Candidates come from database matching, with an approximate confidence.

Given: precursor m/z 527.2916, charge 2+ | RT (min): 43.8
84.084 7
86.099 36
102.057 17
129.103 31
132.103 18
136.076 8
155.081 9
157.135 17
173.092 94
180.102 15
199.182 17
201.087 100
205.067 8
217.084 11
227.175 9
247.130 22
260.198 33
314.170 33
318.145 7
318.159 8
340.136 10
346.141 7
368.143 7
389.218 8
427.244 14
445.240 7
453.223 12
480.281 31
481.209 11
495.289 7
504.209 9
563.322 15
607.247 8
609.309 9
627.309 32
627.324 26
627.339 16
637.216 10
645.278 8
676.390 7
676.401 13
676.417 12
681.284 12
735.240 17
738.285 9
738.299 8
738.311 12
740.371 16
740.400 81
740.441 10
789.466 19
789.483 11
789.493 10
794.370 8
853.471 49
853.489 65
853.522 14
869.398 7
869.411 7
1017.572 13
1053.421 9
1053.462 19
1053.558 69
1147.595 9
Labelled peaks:
86.099  imm(L/I)
132.103  y1
136.076  imm(Y)
173.092  a2
199.182  int II-28
201.087  b2
227.175  int II
260.198  y2
314.170  b3
427.244  y7^2
453.223  b8-17^2
480.281  y4
481.209  int IM[Oxidation]GY
495.289  parent-64^2
563.322  y5-64
627.324  y5
676.401  y6-64
740.400  y6
789.483  y7-64
794.370  b7
853.489  y7
1053.558  parent
Assignment: AEIIM[Oxidation]GYKI
Reliability: confident, 99%
Chemical formula: C48H80N10O14S; Calculated monoisotopic mass: 1052.5576 Da; Precursor mass error: +10.5 ppm; Backbone bonds with an ion: 6 of 8; Order not fixed by the main ion series: A1-E2, G6-Y7

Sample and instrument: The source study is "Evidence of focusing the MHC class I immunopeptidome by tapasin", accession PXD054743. The origin of the sample is Homo sapiens. The study asks whether the peptide-editing chaperone tapasin focuses the MHC class I peptide repertoire toward high-affinity ligands. MHC class I peptides were eluted from 721.220 cells engineered to express tapasin and one of three closely related allomorphs: HLA-B*44:02 (tapasin dependent), HLA-B*44:05 (tapasin independent) or HLA-B*44:05 W147A (tapasin dependent). The peptides of each line were fractionated into pools and analysed by mass spectrometry. Conditions of this sample: strain: LCL 721.220; material: B-lymphoblast cell line; genotype: HLA-B*44:05 with tapasin; extract: MHC class I immunoaffinity purified peptides, acid eluted; fraction: 4. These peptides were analyzed without prior protease digestion. Spectra were acquired on TripleTOF 5600.